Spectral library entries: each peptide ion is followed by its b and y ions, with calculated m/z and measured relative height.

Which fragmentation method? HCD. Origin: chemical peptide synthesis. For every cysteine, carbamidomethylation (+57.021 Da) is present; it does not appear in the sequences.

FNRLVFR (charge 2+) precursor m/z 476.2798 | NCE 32
(175.119,9999) <y1>
(262.119,900) <b2>
(322.187,1200) <y2>
(345.724,1200) <y5(2+)>
(402.746,900) <y6(2+)>
(418.220,1600) <b3>
(421.256,2099) <y3>
(531.304,1400) <b4>
(534.340,2700) <y4>
(630.372,3100) <b5>
(777.441,4299) <b6>

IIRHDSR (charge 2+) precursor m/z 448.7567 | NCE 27
(175.119,400) <y1>
(262.151,9999) <y2>
(383.277,300) <b3>
(514.237,400) <y4>
(635.362,9101) <b5>
(722.394,200) <b6>

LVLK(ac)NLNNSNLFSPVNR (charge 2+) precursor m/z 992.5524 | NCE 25
(175.119,900) <y1>
(213.160,1300) <b2>
(289.162,1500) <y2>
(326.244,500) <b3>
(388.230,200) <y3>
(485.283,9999) <y4>
(496.349,1600) <b4>
(572.315,8598) <y5>
(610.392,1300) <b5>
(719.383,3601) <y6>
(723.476,1600) <b6>
(829.934,1800) <y14(2+)>
(832.468,1600) <y7>
(837.519,300) <b7>
(886.476,2900) <y15(2+)>
(936.010,200) <y16(2+)>
(946.510,1400) <y8>
(951.562,400) <b8>
(1033.542,2199) <y9>
(1147.585,2099) <y10>
(1152.637,300) <b10>
(1261.628,4499) <y11>
(1265.721,1600) <b11>
(1374.712,2300) <y12>
(1412.790,1200) <b12>
(1488.755,4199) <y13>
(1499.822,1200) <b13>
(1658.861,700) <y14>

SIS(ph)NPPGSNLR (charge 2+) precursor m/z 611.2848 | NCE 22
(175.119,400) <y1>
(201.123,1500) <b2>
(288.203,200) <y2>
(368.122,500) <b3>
(370.706,2500) <y7(2+)>
(482.165,1400) <b4>
(511.227,700) <y9(2+)>
(546.299,300) <y5>
(643.352,2600) <y6>
(740.405,9999) <y7>
(854.448,900) <y8>
(1021.446,1400) <y9>

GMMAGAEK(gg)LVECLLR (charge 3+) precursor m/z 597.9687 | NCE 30
(175.119,2300) <y1>
(189.069,3100) <b2>
(281.163,400) <y4(2+)>
(288.203,1500) <y2>
(320.110,2500) <b3>
(391.147,700) <b4>
(395.218,500) <y6(2+)>
(401.287,900) <y3>
(561.318,3999) <y4>
(572.829,1400) <y8(2+)>
(637.350,1400) <y9(2+)>
(648.248,500) <b7>
(672.869,1500) <y10(2+)>
(690.360,9999) <y5>
(701.380,4799) <y11(2+)>
(736.898,7001) <y12(2+)>
(789.429,7900) <y6>
(802.418,5698) <y13(2+)>
(890.386,1000) <b8>
(902.513,5097) <y7>
(1003.470,1600) <b9>
(1144.651,1200) <y8>
(1273.693,600) <y9>

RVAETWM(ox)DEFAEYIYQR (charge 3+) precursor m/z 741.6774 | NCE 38
(175.119,6410) <y1>
(303.178,1957) <y2>
(327.214,1413) <b3>
(456.257,2391) <b4>
(466.241,4890) <y3>
(557.304,3044) <b5>
(579.325,3369) <y4>
(742.388,9999) <y5>
(743.383,6196) <b6>
(871.431,5000) <y6>
(890.419,1522) <b7>
(942.468,6957) <y7>
(1005.446,2717) <b8>
(1089.536,3044) <y8>
(1134.488,2174) <b9>
(1218.579,761) <y9>
(1281.557,652) <b10>
(1333.606,870) <y10>

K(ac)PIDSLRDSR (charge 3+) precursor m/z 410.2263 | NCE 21
(262.151,1300) <y2>
(268.166,200) <b2>
(367.201,1200) <y6(2+)>
(381.250,200) <b3>
(424.715,600) <y7(2+)>
(481.257,1899) <y8(2+)>
(484.264,1100) <b8(2+)>
(496.277,400) <b4>
(529.783,9999) <y9(2+)>

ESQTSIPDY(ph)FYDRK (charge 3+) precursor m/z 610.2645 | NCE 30
(147.113,400) <y1>
(217.082,100) <b2>
(303.214,700) <y2>
(364.690,100) <y5(2+)>
(418.241,100) <y3>
(486.205,400) <y6(2+)>
(581.304,400) <y4>
(592.245,9999) <y8(2+)>
(648.787,1100) <y9(2+)>
(692.303,500) <y10(2+)>
(728.373,400) <y5>
(742.826,400) <y11(2+)>
(971.402,300) <y6>
(1086.429,400) <y7>
(1183.482,1999) <y8>

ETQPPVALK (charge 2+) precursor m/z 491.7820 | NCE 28
(147.113,500) <y1>
(231.098,300) <b2>
(260.197,400) <y2>
(264.181,300) <y5(2+)>
(312.708,1400) <y6(2+)>
(331.234,1100) <y3>
(359.156,200) <b3>
(430.302,200) <y4>
(527.355,1899) <y5>
(624.408,9999) <y6>
(752.466,300) <y7>

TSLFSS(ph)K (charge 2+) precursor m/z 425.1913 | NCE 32
(147.113,6899) <y1>
(189.087,9999) <b2>
(314.111,800) <y2>
(401.143,900) <y3>
(548.212,2900) <y4>
(661.296,2500) <y5>
(748.328,1100) <y6>

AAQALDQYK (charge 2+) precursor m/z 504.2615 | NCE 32
(136.074,400) <imm(Y)>
(143.081,3999) <b2>
(147.113,1400) <y1>
(271.140,3300) <b3>
(310.176,2600) <y2>
(333.676,800) <y5(2+)>
(342.177,1100) <b4>
(433.224,400) <y7(2+)>
(438.235,2099) <y3>
(455.261,100) <b5>
(468.743,200) <y8(2+)>
(553.262,5297) <y4>
(666.346,5297) <y5>
(737.383,9999) <y6>
(865.441,1999) <y7>
(936.479,400) <y8>

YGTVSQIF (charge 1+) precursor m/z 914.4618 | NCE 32
(166.086,3977) <y1>
(221.092,2273) <b2>
(279.170,3523) <y2>
(322.140,9999) <b3>
(407.229,682) <y3>
(421.208,2842) <b4>
(508.240,1590) <b5>
(636.299,3523) <b6>
(749.383,1704) <b7>